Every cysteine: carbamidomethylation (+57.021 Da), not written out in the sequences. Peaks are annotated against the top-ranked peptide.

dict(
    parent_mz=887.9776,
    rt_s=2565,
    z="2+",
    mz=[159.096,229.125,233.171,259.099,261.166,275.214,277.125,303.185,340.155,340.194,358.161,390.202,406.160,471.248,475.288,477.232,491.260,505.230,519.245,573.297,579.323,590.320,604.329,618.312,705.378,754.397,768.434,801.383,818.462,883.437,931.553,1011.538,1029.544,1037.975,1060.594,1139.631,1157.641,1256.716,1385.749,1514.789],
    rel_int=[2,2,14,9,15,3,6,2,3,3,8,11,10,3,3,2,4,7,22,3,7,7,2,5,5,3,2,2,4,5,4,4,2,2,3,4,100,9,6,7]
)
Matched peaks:
475.288	y4
604.329	y5 +E
705.378	y6 +T
818.462	y7 +L
931.553	y8 +L
1060.594	y9 +E
1157.641	y10 +P
579.323	y10²⁺
1256.716	y11 +V
1385.749	y12 +E
1514.789	y13 +E
390.202	b3 +LFE
519.245	b4 +E
618.312	b5 +V
1139.631	y10-H2O
590.320	a5
358.161	EEV internal
406.160	FEE internal
505.230	FEEV internal
Matches: {"LFEEVPELLTEAEKK": "confident, 99%"}
Modifications: none | Calculated monoisotopic mass: 1773.9400 Da | Mass error: +0.3 ppm | Share of listed intensity explained: 71% | Cleavages seen: 10 of 14 | Protein match: Bifunctional purine biosynthesis protein ATIC (ATIC, P31939) | Position in protein: 511-525 | Precursor neutral mass: 1773.941 Da

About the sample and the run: Derived from Homo sapiens. Conditions of this sample: run type: fraction series; strain: Hep3B; material: cells; health: hepatocellular carcinoma; method: Q Exactive, data-dependent LC-MS/MS; fraction: fraction 5. Method used for fragmentation: HCD.